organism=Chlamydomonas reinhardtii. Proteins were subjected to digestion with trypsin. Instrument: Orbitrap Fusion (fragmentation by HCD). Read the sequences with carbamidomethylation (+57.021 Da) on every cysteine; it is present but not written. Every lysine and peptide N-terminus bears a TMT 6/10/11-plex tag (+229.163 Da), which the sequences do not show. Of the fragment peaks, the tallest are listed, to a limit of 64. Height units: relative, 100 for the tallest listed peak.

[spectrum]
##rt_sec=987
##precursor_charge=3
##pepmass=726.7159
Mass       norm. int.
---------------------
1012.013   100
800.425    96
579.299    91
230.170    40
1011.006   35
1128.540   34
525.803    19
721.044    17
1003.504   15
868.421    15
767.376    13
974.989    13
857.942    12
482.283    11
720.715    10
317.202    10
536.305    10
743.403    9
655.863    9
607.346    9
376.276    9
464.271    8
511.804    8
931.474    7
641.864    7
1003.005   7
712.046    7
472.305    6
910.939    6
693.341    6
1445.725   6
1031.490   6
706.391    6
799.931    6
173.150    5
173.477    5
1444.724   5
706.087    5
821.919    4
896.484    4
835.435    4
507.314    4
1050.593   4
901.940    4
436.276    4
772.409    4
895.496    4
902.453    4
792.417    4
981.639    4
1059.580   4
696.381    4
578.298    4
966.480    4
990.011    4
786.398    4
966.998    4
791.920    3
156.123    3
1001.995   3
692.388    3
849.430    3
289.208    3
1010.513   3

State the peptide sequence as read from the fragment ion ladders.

The precursor at m/z 726.7159, charge 3+, has a neutral mass of 2177.126 Da.

The y ladder begins at 19.018 (water plus a proton) and is read from the C-terminus:
y1 376.276: +357.258 = K(+229.16)
y2 536.305: +160.029 = C(+57.02)
y3 607.346: +71.041 = A
y4 767.376: +160.030 = C(+57.02)
y5 868.421: +101.045 = T
y6 1031.490: +163.069 = Y
y7 1128.540: +97.050 = P
MH+ minus the last y ion: 1049.59 = a gap (residues unknown)

b series, N-terminal end first, starting from the mass of a proton (1.007):
b1 317.202: +316.195 = S with the terminal +229.16
b2 464.271: +147.069 = F
b3 579.299: +115.028 = possibly D
b4 693.341: +114.042 = N
b5 1050.593: +357.252 = K(+229.16)

The steps fix SF[115.028 Da]NKPYTCACK, where a mass stands for residues that they leave open.

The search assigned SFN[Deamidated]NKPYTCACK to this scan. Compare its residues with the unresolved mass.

115.028 Da is N[Deamidated], whose residues add up to 115.027.
The whole peptide comes to 2177.122 Da, against 2177.126 measured.

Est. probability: 98%
Matched peaks:
- 230.170: cleaved tag
- 289.208: a1
- 317.202: b1
- 376.276: y1
- 436.276: a2
- 464.271: b2
- 472.305: internal-NK
- 525.803: b5(2+)
- 536.305: y2
- 579.299: b3
- 607.346: y3
- 655.863: b7(2+)
- 693.341: b4
- 706.391: b8(2+)
- 720.715: prec-H2O(3+)
- 721.044: prec-NH3(3+)
- 743.403: y8(2+)
- 767.376: y4
- 786.398: b9(2+)
- 791.920: y9-NH3(2+)
- 792.417: y9-NH3(2+) isotope
- 800.425: y9(2+)
- 821.919: b10(2+)
- 849.430: y10-NH3(2+)
- 857.942: y10(2+)
- 868.421: y5
- 901.940: b11(2+)
- 931.474: y11(2+)
- 1031.490: y6
- 1050.593: b5
- 1128.540: y7